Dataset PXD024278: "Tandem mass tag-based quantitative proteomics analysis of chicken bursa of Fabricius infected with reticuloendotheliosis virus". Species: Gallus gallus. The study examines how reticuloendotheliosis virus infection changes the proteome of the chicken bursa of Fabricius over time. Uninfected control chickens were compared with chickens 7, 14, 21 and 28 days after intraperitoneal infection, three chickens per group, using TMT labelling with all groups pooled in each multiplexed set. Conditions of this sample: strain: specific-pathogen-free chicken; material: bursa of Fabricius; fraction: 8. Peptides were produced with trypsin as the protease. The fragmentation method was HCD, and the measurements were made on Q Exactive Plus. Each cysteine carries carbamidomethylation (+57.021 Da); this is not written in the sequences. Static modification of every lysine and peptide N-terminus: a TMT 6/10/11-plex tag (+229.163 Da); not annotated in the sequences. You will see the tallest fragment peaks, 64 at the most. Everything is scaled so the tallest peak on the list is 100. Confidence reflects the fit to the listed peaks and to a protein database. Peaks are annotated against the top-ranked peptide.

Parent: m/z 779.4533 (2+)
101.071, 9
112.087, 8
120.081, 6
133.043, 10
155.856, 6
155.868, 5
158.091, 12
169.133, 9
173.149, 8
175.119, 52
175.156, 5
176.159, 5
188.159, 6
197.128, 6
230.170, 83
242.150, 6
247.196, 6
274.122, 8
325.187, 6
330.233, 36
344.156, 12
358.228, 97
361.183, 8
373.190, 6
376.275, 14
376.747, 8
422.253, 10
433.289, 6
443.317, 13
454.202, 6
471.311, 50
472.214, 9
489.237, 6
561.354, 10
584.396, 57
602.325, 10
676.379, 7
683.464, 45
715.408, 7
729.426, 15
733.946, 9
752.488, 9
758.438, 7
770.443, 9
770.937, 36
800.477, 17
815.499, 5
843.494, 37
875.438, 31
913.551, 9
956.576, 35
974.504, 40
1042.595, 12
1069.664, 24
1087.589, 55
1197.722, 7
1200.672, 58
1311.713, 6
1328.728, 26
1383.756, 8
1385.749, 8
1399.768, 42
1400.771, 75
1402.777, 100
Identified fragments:
* 175.119 = y1 +R
* 361.183 = y3 +GE
* 489.237 = y4 +Q
* 602.325 = y5 +L
* 715.408 = y6 +L
* 875.438 = y7 +C
* 974.504 = y8 +V
* 1087.589 = y9 +L
* 1200.672 = y10 +I
* 358.228 = b1 +Q
* 471.311 = b2 +I
* 584.396 = b3 +L
* 683.464 = b4 +V
* 843.494 = b5 +C
* 956.576 = b6 +L
* 1069.664 = b7 +L
* 1197.722 = b8 +Q
* 158.091 = y1-NH3
* 344.156 = y3-NH3
* 472.214 = y4-NH3
* 330.233 = a1
* 443.317 = a2
* 815.499 = a5
* 770.443 = precursor-H2O++
* 770.937 = precursor-NH3++
* 242.150 = LQ internal
* 274.122 = CL internal
* 373.190 = LVC internal
* 101.071 = Q immonium
* 112.087 = R-NH3 immonium
* 133.043 = C(cam) immonium
* 230.170 = tag ion
ID: QILVCLLQGER 99%
PTMs: only the fixed ones; Matched intensity: 65%; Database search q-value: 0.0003; Protein: Annexin (ANXA8L1, A0A8V0Z991); Location: 172-182; Stretches of unproven order: G9-E10